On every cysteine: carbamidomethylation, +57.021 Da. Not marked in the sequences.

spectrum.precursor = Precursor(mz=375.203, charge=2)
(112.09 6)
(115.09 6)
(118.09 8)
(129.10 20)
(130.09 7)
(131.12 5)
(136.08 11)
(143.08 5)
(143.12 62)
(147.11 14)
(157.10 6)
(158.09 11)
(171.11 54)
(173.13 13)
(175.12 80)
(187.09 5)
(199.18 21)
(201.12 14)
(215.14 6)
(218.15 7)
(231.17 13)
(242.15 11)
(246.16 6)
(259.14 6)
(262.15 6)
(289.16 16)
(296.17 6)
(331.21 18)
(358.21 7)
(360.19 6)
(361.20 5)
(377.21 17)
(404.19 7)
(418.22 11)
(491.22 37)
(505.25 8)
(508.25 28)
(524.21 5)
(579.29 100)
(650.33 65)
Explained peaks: 175.12 (y1 +R) | 377.21 (y3 +TT) | 508.25 (y4 +M) | 579.29 (y5 +A) | 650.33 (y6 +A) | 171.11 (b2 +VA) | 242.15 (b3 +A) | 158.09 (y1-NH3) | 259.14 (y2-NH3) | 360.19 (y3-NH3) | 143.12 (a2) | 115.09 (AA-CO internal) | 143.08 (AA internal) | 112.09 (imm R-NH3)
Shortlist:
1) VAAMTTR - high
Elemental formula: C30H56N10O10S
Calculated mass: 748.3902 Da
Bonds covered: 5 of 6
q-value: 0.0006
Measured neutral mass: 748.391 Da
Order taken from the database: none

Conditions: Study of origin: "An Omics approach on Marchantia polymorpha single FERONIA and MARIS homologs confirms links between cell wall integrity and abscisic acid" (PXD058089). The sample was taken from Marchantia polymorpha. Sample details: run type: fraction series; material: thallus with rhizoids; pooled conditions: Tak-1, Tak-2, Mpfer-1, Mpmri-1; extract: strong cation exchange fractionation; fraction: SCX fraction 6. enzyme=trypsin. Note that the data were acquired on Q Exactive Plus with HCD fragmentation.